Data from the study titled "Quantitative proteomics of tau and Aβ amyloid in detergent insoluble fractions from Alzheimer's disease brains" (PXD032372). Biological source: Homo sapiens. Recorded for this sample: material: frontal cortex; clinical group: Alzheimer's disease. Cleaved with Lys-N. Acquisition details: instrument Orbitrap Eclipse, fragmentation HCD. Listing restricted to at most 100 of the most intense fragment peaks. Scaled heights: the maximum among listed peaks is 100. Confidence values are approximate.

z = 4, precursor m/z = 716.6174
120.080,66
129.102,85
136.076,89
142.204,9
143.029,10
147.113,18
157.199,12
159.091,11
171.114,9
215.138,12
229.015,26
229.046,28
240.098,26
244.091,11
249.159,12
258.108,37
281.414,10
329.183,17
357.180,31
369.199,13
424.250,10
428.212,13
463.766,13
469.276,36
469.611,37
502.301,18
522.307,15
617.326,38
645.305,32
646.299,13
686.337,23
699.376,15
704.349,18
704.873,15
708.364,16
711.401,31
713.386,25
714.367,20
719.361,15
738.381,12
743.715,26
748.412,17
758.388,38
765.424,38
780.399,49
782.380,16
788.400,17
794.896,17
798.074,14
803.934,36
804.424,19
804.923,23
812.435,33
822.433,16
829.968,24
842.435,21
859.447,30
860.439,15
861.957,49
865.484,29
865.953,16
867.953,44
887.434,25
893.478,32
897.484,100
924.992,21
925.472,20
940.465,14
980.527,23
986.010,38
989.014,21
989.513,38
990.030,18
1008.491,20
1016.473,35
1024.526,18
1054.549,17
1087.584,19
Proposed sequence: KC(+57.02)IENLEELQSLRELDLYDNQIK
Estimated confidence: 99%
PTMs: carbamidomethylation on C2
Monoisotopic mass: 2862.4433 Da
Cleavages seen: 12 of 22
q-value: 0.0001
Source protein: Protein phosphatase 1 regulatory subunit 7 (PPP1R7, Q15435)
Protein positions: 111-133
Peaks accounted for:
| m/z | ion |
|---|---|
| 147.113 | y1 |
| 502.301 | y4 |
| 617.326 | y5 |
| 780.399 | y6 |
| 893.478 | y7 |
| 1008.491 | y8 |
| 803.934 | y13++ |
| 867.953 | y14++ |
| 989.014 | y16++ |
| 645.305 | b5 |
| 758.388 | b6 |
| 887.434 | b7 |
| 1016.473 | b8 |
| 986.010 | b16++ |
| 129.102 | y1-H2O |
| 859.447 | y14-NH3++ |
| 329.183 | internal LQS |
| 357.180 | internal IEN |
| 136.076 | Imm-Y |
| 989.513 | y16++ iso1 |